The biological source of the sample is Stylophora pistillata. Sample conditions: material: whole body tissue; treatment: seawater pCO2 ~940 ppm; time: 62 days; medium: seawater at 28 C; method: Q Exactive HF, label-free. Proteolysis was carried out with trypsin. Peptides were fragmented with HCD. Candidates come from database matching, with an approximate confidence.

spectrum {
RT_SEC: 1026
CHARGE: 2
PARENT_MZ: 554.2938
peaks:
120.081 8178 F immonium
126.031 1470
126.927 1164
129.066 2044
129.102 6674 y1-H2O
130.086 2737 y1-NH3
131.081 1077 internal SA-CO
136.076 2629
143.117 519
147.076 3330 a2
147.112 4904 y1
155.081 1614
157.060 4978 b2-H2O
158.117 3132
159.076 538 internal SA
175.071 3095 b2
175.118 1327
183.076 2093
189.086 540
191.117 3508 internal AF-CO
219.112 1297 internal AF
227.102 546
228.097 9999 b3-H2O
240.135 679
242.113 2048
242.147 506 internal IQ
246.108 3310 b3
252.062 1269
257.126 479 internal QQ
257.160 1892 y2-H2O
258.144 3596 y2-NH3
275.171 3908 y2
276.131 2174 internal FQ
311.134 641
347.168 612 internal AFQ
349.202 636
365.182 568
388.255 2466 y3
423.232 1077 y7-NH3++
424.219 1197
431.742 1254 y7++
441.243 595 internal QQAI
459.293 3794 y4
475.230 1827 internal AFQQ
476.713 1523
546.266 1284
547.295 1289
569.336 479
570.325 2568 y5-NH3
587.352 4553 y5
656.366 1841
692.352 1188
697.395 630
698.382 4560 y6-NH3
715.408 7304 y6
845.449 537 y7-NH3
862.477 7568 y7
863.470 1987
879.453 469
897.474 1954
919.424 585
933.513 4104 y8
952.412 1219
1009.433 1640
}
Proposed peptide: SSAFQQAIQK
Certainty: 50%
Close rivals: SSAFQQALQK (prob. 50%)
These differ only by I and L, which have the same mass.
Neutral mass: 1106.573 Da